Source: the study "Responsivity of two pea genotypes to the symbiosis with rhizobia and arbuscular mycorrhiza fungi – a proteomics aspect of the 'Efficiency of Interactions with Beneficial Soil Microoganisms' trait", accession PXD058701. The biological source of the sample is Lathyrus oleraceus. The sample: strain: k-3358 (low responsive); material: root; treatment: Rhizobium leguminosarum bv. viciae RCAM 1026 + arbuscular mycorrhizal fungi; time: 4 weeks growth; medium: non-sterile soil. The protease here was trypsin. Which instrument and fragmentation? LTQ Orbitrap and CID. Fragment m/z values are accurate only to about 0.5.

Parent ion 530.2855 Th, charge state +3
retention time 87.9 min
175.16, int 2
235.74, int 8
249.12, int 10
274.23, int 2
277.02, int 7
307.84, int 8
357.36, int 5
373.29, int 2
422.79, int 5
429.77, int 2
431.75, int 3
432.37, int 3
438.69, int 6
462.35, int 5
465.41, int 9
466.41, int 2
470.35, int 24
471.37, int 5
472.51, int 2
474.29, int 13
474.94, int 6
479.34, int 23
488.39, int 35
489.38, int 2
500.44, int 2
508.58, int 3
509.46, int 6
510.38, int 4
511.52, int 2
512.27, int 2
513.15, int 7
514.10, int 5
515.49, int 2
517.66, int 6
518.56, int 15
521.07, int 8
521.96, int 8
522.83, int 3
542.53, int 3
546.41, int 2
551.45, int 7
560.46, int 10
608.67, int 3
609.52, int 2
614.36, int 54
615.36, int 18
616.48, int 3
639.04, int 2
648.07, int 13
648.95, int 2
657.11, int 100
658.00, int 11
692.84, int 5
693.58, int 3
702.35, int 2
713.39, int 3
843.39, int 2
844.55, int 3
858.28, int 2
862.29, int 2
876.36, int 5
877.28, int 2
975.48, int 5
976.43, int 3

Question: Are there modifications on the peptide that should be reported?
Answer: No modifications to list.

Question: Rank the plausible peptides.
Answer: YLPRGDSSVSGPVVR
Reliability: 99%

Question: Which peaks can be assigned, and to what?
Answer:
- y1, 175.16
- y4++, 235.74
- a2, 249.12
- y2, 274.23
- b2, 277.02
- y7++, 357.36
- y3, 373.29
- y4, 470.35
- y4 isotope, 471.37
- b9-H2O++, 479.34
- b9++, 488.39
- b4-H2O, 512.27
- b11++, 560.46
- y6, 614.36
- y6 isotope, 615.36
- y13-H2O++, 648.07
- y13++, 657.11
- b6, 702.35
- b8, 876.36
- b8 isotope, 877.28
- b9, 975.48
- b9 isotope, 976.43

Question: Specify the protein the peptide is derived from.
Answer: Protein disulfide-isomerase (KIW84_052612, A0A9D4WP68, Pisum sativum), residues 201 to 215 (other genes whose proteins hold it: 1).

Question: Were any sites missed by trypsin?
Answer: 1 found, after R4.

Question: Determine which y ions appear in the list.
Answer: y1, y2, y3, y4, y6, y7 and y13.